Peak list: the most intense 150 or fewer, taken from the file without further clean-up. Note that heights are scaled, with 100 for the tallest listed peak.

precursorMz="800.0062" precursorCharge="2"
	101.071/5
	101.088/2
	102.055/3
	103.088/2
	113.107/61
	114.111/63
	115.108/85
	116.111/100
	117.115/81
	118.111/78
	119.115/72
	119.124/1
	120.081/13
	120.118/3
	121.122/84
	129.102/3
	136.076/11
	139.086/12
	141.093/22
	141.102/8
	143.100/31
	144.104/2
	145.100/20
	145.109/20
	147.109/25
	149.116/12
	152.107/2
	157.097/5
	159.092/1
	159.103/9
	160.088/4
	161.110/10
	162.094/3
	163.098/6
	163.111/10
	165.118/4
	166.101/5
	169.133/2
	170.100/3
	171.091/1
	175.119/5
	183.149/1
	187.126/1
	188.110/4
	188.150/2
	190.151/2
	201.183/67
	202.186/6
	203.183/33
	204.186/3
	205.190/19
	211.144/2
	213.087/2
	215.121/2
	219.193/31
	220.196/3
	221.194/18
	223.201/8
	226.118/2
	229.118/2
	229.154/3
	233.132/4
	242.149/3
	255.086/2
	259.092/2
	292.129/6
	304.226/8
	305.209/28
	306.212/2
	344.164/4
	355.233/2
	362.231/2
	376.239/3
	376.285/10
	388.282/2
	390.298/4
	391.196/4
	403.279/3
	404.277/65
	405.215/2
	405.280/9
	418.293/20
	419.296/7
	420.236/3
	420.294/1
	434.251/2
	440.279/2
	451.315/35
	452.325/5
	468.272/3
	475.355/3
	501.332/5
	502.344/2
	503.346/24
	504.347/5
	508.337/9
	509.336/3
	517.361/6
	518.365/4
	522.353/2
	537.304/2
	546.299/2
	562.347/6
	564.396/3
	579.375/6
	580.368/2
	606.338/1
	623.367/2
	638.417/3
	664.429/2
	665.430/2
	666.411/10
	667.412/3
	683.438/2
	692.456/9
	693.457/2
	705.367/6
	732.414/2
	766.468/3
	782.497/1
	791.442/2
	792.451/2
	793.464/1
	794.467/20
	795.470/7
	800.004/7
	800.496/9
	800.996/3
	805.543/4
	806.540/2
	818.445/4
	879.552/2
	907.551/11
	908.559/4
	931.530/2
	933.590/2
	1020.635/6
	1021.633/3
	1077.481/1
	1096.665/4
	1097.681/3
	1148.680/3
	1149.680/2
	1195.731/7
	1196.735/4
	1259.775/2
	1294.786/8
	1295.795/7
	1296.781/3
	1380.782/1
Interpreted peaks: 116.111 is reporter, 115.108 is reporter, 121.122 is reporter, 117.115 is reporter, 118.111 is reporter, 119.115 is reporter, 404.277 is b1, 114.111 is reporter, 113.107 is reporter, 451.315 is y1, 305.209 is whole tag, 503.346 is b2, 794.467 is b4, 907.551 is b5, 136.076 is imm Y, 666.411 is b3, 376.285 is a1, 405.280 is b1 M+1, 692.456 is y3, 800.004 is precursor++, 795.470 is b4 M+1, 1195.731 is y7, 1020.635 is b6, 579.375 is y2, 562.347 is y2-NH3, 504.347 is b2 M+1, 101.071 is imm Q, 1096.665 is y6, 908.559 is b5 M+1, 805.543 is y4, 1196.735 is y7 M+1, 391.196 is internal VYQ, 475.355 is a2, 120.118 is reporter, 638.417 is a3, 1021.633 is b6 M+1, 1148.680 is b7, 403.279 is y4++, 766.468 is a4, 667.412 is b3 M+1, 1149.680 is b7 M+1, 306.212 is whole tag M+1, 693.457 is y3 M+1, 355.233 is internal QLL, 879.552 is a5, 806.540 is y4 M+1, 933.590 is y5
Peptide candidates:
1. [iTRAQ8plex]-VVYQLLQK[iTRAQ8plex] 0.99
Mods: an iTRAQ 8-plex tag on the N-terminus and an iTRAQ 8-plex tag on K8; Molecular formula: C61[13C]14H127N17[15N]2O18; Theoretical neutral mass: 1598.0017 Da; Precursor mass error: -2.4 ppm; Protein: cysteine synthase (cysM, B0JSI1); Location: 259-266; Neutral mass: 1597.998 Da; Order taken from the database: none

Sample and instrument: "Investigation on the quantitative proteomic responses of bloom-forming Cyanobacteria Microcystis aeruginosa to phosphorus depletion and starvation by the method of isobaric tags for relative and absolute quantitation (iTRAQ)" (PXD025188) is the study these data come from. The sample originates from Microcystis aeruginosa. Experimental condition: strain: FACHB-905; material: cells; medium: BG-11 with varied phosphorus; time: 7 days; mixed conditions: phosphorus 5.4 mg/L (2 replicates), 0.054 mg/L (3 replicates), 0 mg/L (3 replicates); fraction: SCX fraction 6. The protein sample was treated with trypsin for digestion. How were the spectra acquired? On Q Exactive HF, using HCD.